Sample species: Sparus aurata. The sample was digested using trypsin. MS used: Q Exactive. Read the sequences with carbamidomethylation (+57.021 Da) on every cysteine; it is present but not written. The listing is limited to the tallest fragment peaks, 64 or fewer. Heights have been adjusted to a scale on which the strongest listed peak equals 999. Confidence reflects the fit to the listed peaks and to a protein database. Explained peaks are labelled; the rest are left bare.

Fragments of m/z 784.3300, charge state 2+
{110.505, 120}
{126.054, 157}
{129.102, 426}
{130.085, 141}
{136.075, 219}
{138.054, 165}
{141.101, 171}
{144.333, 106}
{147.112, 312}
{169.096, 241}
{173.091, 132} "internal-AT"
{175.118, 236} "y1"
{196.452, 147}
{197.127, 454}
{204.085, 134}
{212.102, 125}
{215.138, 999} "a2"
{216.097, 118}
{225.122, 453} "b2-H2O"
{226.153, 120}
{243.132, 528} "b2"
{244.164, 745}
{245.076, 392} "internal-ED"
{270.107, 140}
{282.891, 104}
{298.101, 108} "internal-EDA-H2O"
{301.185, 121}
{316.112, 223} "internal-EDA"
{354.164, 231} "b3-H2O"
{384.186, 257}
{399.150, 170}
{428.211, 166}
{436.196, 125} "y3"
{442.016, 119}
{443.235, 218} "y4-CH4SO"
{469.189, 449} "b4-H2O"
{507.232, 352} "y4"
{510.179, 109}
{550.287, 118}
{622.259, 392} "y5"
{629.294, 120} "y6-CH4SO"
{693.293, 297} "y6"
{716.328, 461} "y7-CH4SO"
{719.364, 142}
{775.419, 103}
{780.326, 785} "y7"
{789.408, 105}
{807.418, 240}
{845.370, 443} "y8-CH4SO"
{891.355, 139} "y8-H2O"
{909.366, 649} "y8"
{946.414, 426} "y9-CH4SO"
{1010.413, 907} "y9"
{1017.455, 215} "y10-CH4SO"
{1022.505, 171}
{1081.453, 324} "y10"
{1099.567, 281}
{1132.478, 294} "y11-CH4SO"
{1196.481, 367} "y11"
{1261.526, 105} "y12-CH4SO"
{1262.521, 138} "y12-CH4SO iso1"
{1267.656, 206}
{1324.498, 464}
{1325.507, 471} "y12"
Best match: ELEDATESADAM(ox)NR, probability 0.99
Error: -0.9 ppm | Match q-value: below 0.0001 | Taxon: Sparus aurata | Precursor neutral mass: 1566.645 Da | Residues whose order the peaks leave open: E1-L2, M12-N13